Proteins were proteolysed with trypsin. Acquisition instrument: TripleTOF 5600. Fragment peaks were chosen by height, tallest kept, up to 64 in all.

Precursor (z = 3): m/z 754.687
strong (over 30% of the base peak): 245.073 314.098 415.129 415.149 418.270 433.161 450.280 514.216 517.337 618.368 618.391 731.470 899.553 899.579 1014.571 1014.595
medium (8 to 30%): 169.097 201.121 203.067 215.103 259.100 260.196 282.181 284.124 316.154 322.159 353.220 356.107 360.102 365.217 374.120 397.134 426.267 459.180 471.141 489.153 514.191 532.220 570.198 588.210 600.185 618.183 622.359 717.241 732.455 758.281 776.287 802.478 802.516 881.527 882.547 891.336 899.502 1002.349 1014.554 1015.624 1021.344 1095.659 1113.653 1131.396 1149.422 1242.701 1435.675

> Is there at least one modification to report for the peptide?
Negative.

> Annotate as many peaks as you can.
y2 260.196; y4 418.270; y5 517.337; y6 618.391; y7 731.470; y8 802.516; y9 899.553; y9²⁺ 450.280; y10 1014.595; y11 1113.653; y12 1242.701; b2 203.067; b4 433.161; b5 532.220; b7 776.287; b8 891.336; b10 1149.422; y4-NH3²⁺ 201.121; y9-NH3 882.547; y11-H2O 1095.659; b3-H2O 314.098; b4-H2O 415.149; b5-H2O 514.216; b7-H2O 758.281; b9-H2O 1002.349; b10-H2O 1131.396; int PA 169.097; int VD 215.103; int PAL 282.181; int DPA 284.124; int TVD 316.154; int EDE 374.120; int DEDE 489.153

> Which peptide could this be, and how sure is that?
DSETVDEDEEVDPALTVGTIK, probability 99%

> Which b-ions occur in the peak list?
b2, b4, b5, b7, b8 and b10.

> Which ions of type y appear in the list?
y2, y4, y5, y6, y7, y8, y9, y10, y11 and y12.

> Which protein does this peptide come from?
Protein RRP5 homolog (PDCD11, Q14690), residues 1009 to 1029.

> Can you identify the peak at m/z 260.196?
For m/z 260.196, the assignment is y2: the last 2 residues (IK), charge 1+.